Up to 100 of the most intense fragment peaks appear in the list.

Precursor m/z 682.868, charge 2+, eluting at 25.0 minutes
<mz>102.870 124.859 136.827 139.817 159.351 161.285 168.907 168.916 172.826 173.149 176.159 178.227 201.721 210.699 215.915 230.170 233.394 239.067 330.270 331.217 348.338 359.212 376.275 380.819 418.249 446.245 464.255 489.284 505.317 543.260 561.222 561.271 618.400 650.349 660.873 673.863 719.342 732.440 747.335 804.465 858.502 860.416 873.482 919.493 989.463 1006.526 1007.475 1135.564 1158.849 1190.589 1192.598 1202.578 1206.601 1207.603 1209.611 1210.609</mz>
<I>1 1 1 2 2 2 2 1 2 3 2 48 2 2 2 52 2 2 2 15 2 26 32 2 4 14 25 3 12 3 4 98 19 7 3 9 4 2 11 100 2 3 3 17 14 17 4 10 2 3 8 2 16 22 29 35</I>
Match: [TMT6plex]-SEDEGIEK[TMT6plex] - tentative; else [TMT6plex]-SEDEGLEK[TMT6plex] - tentative
Mass alone cannot separate the I and L versions.
Measured neutral mass: 1363.721 Da
Marked peaks, assuming the first: intact tag 230.17; y1 376.28; a2 418.25; b2 446.25; y2 505.32; b3-H2O 543.26; b3 561.27; y3 618.40; prec-H2O(2+) 673.86; a5 719.34; b5 747.34; y5 804.47; b6 860.42; y6 919.49; b7 989.46

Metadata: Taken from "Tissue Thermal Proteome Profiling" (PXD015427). Source species: Rattus norvegicus. The enzyme used for digestion was trypsin. MS2 spectra: HCD, acquired on Q Exactive.